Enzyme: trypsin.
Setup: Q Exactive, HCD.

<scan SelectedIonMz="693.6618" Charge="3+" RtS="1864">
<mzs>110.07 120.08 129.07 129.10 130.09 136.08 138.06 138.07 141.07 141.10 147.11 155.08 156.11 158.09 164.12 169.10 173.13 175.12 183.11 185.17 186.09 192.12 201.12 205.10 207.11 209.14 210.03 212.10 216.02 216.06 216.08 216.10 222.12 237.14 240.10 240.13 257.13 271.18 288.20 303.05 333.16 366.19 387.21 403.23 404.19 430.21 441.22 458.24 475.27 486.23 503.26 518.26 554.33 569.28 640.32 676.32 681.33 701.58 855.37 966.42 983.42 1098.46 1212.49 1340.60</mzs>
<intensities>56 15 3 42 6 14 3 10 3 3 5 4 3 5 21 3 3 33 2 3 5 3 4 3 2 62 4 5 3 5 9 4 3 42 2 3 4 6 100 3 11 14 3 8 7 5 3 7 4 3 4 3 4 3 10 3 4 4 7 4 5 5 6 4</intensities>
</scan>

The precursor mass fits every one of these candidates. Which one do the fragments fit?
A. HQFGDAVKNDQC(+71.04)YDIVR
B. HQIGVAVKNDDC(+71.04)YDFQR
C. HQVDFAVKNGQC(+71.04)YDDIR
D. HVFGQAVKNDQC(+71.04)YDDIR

D, i.e. HVFGQAVKNDQC(+71.04)YDDIR.

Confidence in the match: 90%
Fragment assignments:
* 110.07 = immonium H
* 120.08 = immonium F
* 136.08 = immonium Y
* 158.09 = y1-NH3
* 175.12 = y1
* 186.09 = GQ internal
* 205.10 = FG internal
* 209.14 = a2
* 237.14 = b2
* 257.13 = GQA internal
* 271.18 = y2-NH3
* 288.20 = y2
* 333.16 = FGQ internal
* 366.19 = b3-H2O
* 403.23 = y3
* 404.19 = FGQA internal
* 441.22 = b4
* 486.23 = KNDQ internal
* 518.26 = y4
* 569.28 = b5
* 640.32 = b6
* 681.33 = y5
* 855.37 = y6
* 983.42 = y7
* 1098.46 = y8
* 1212.49 = y9
* 1340.60 = y10